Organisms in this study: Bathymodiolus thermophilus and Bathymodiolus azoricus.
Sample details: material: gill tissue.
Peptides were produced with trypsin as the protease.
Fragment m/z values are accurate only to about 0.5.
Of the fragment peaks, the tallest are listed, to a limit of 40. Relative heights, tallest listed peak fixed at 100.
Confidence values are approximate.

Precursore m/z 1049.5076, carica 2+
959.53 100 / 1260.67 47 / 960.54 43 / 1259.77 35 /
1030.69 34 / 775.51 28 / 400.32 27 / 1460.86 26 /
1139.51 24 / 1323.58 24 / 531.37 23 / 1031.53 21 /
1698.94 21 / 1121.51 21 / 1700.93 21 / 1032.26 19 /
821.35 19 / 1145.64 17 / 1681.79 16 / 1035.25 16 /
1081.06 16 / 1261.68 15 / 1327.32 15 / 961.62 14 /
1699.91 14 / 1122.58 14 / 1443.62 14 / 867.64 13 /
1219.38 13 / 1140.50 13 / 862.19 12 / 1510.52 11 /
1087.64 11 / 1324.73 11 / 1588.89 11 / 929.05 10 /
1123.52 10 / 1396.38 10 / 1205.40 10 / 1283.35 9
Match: SLFYGASINDAPSPFMPQR (confidence 0.90)
Molecular formula: C95H140N24O28S; Error: +0.8 ppm; Intensity explained: 59%; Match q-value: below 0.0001; Order not shown by the fragments: S1-I8, P12-S13, P14-F15, P17-R19
Interpreted peaks: {"959.53": "y8", "960.54": "y8 isotope", "1259.77": "y11", "1030.69": "y9", "775.51": "y6", "400.32": "y3", "1139.51": "b11", "1323.58": "b13", "531.37": "y4", "1031.53": "y9 isotope", "1698.94": "b16", "1121.51": "b11-H2O", "821.35": "b8-H2O", "1145.64": "y10", "1681.79": "b16-NH3", "1699.91": "b16 isotope", "1140.50": "b11 isotope", "1324.73": "b13 isotope"}